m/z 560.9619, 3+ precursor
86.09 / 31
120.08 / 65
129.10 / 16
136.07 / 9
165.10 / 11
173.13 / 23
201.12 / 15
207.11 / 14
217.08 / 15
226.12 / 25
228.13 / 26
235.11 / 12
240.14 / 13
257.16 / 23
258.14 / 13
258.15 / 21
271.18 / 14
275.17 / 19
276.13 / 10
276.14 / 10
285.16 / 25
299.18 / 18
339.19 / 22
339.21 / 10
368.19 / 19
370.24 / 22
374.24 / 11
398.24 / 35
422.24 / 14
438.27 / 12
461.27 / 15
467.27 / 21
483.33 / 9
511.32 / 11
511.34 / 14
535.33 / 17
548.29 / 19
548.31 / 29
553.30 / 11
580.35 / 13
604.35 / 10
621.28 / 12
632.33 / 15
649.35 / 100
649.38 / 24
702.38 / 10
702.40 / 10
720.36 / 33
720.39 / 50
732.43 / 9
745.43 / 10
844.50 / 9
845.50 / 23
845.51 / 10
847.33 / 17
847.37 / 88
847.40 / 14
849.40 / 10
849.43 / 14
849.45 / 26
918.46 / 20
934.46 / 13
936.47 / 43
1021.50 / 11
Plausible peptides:
1. LGGAVLSFSEATSSVQK: 99%
Molecular formula: C73H121N19O26
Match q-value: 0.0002
Protein: Multifunctional protein CAD (CAD, P27708)
Precursor neutral mass: 1679.864 Da
Peak labels: 86.09 immonium L/I, 120.08 immonium F, 201.12 internal LS, 217.08 internal SE, 228.13 b3, 235.11 internal SF, 257.16 y2-H2O, 258.15 y2-NH3, 275.17 y2, 285.16 internal GGAV, 370.24 a5, 374.24 y3, 398.24 b5, 461.27 y4, 483.33 a6, 511.32 b6, 548.31 y5, 580.35 b7-H2O, 632.33 y6-NH3, 649.35 y6, 702.38 y7-H2O, 720.39 y7, 745.43 b8, 849.43 y8, 918.46 y9-H2O, 936.47 y9

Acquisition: Sample organism: Homo sapiens. The sample: strain: 414C2 induced pluripotent stem cell line; material: cells. Enzyme used for proteolysis: trypsin. Tandem mass spectra were obtained on TripleTOF 5600.